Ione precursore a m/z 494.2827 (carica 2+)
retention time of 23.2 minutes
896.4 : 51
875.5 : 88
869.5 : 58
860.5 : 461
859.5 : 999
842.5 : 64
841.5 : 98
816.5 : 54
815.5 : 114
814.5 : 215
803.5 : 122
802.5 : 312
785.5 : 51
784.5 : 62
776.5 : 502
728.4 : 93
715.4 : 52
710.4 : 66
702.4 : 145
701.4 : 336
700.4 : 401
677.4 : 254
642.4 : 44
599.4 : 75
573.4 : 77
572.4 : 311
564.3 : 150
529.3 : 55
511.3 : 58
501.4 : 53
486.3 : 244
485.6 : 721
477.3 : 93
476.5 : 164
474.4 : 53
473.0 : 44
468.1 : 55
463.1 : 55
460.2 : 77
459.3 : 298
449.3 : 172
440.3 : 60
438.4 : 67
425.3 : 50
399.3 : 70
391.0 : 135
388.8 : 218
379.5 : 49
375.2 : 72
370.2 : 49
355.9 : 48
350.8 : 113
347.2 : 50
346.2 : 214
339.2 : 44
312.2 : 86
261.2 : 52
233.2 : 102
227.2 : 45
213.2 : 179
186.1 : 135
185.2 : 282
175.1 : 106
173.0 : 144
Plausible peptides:
* KGTEIIGNR [99%]
Mods: none; Mass error: -0.0 ppm; Matched intensity: 42%; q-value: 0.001
Identified fragments: {"y(1)": 175.1, "y(3)": 346.2, "y(4)": 459.3, "y(5)": 572.4, "y(7)": 802.5, "y(8)": 859.5, "b(5)": 529.3, "b(6)": 642.4, "y(7)-18": 784.5, "y(8)-18": 841.5, "b(4)-17": 399.3, "b(5)-18": 511.3, "precursor-18(2+)": 485.6, "y(4) iso1": 460.2, "y(5) iso1": 573.4, "y(7) iso1": 803.5, "y(8) iso1": 860.5}

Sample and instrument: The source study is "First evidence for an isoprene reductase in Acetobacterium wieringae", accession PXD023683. Proteolysis: trypsin. Acquired on Orbitrap Fusion Lumos with HCD. The fragment scans are low resolution (about ±0.5 m/z).